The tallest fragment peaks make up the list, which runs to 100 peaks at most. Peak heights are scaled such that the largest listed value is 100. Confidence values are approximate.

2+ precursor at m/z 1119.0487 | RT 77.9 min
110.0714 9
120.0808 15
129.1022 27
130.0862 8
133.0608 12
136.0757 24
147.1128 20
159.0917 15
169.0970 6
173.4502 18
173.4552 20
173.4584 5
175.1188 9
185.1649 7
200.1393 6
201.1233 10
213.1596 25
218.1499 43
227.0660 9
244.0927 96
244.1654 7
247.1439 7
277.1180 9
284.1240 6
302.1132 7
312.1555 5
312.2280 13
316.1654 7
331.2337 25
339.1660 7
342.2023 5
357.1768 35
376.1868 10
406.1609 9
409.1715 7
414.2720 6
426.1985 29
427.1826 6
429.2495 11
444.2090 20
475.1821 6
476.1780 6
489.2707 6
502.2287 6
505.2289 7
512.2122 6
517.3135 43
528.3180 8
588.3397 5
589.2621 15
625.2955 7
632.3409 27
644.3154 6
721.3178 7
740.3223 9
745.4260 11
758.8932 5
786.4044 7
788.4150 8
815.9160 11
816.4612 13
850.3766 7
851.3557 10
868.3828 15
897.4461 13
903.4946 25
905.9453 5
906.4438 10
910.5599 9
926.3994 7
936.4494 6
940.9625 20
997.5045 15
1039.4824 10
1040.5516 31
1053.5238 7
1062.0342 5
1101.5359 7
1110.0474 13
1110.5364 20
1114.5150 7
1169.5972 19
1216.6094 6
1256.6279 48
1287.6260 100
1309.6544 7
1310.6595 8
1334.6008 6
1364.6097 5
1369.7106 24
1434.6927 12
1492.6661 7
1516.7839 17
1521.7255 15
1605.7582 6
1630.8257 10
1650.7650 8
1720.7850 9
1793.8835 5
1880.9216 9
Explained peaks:
y1+ +K	147.1128
y2+ +A	218.1499
y3+ +L	331.2337
y4+ +W	517.3135
y5+ +D	632.3409
y6+ +I	745.4260
y7+ +A	816.4612
y8+ +S	903.4946
y9+ +H	1040.5516
y10+ +E	1169.5972
y11+ +S	1256.6279
y12+ +L	1369.7106
y13+ +F	1516.7839
y13++	758.8932
y14+ +N	1630.8257
y14++	815.9160
y15+ +Y	1793.8835
y15++	897.4461
y16+ +S	1880.9216
y16++	940.9625
y17++ +L	997.5045
b2+ +DQ	244.0927
b3+ +L	357.1768
b4+ +S	444.2090
b6+ +YN	721.3178
b7+ +F	868.3828
b11+	1334.6008
b13+ +SA	1492.6661
b14+ +I	1605.7582
b15+ +D	1720.7850
y1-H2O+	129.1022
y1-NH3+	130.0862
y2-H2O+	200.1393
y2-NH3+	201.1233
b2-NH3+	227.0660
b3-H2O+	339.1660
b4-H2O+	426.1985
b4-NH3+	427.1826
b5-H2O+	589.2621
b7-H2O+	850.3766
b7-NH3+	851.3557
precursor-H2O++	1110.0474
precursor-NH3++	1110.5364
internal-DW	302.1132
internal-SYNF	512.2122
Imm-H	110.0714
Imm-F	120.0808
Imm-Y	136.0757
Imm-W	159.0917
Proposed peptides: {"DQLSYNFLSEHSAIDWLAK": 0.99}
Modifications: none; Backbone bonds with an ion: 17 of 18; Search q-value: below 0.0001; Protein's organism: Sulfurospirillum multivorans; Order not fixed by the main ion series: D1-Q2

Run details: Species listed for the study: Sulfurospirillum multivorans and Sulfurospirillum cavolei NBRC 109482. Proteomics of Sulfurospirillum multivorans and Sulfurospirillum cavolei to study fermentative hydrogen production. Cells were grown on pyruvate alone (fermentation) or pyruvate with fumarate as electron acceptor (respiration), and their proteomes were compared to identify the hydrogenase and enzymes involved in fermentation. Conditions of this sample: material: cells; extract: crude extract, short SDS gel cleanup. The protease used was trypsin. Mass spectrometer Orbitrap Fusion, fragmentation HCD.